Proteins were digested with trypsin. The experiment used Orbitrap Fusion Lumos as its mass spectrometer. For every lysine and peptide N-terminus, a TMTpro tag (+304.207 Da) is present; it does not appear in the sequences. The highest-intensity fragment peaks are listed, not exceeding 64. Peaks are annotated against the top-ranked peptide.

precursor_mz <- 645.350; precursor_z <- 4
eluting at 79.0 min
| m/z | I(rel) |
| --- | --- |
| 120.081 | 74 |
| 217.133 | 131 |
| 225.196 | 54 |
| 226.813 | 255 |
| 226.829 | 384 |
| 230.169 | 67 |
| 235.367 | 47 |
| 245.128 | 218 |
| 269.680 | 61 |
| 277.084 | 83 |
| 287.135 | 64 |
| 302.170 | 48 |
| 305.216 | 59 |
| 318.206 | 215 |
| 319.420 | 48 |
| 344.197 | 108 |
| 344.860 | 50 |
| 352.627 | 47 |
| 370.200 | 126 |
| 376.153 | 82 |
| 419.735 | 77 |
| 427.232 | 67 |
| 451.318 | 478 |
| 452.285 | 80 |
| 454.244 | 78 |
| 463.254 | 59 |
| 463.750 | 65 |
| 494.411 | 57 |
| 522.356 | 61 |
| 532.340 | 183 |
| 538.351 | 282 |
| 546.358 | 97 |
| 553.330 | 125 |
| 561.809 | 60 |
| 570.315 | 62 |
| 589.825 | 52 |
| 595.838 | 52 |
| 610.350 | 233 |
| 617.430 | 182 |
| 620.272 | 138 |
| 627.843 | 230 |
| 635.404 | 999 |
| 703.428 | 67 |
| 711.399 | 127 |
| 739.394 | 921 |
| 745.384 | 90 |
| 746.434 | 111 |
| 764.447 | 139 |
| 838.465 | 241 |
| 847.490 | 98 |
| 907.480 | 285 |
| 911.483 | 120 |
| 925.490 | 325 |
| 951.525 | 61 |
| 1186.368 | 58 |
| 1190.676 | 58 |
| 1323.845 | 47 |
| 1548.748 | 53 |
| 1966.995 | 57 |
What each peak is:
imm(F) 120.081
internal PF-28 217.133
internal PF 245.128
y2(2+) 269.680
internal M[Oxidation]E 277.084
internal TGQ 287.135
internal SLT 302.170
intact tag 305.216
y3(2+) 318.206
internal PFV 344.197
internal VM[Oxidation]E 376.153
y1 451.318
b1 452.285
y2 538.351
b2 553.330
y7-18(2+) 570.315
y8-64(2+) 595.838
b3 610.350
internal PFVM[Oxidation]E 620.272
y8(2+) 627.843
y3 635.404
a4 711.399
b4 739.394
y4-18 746.434
y4 764.447
b5 838.465
y5-64 847.490
b6-18 907.480
y5 911.483
b6 925.490
y8-64 1190.676
Candidate sequences:
- FTGEVSLTGQPFVM[Oxidation]EPSK | near certain, 99%
Monoisotopic mass: 2577.3646 Da; Explained intensity: 71%; Bonds covered: 12 of 17; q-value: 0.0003; Neutral mass: 2577.371 Da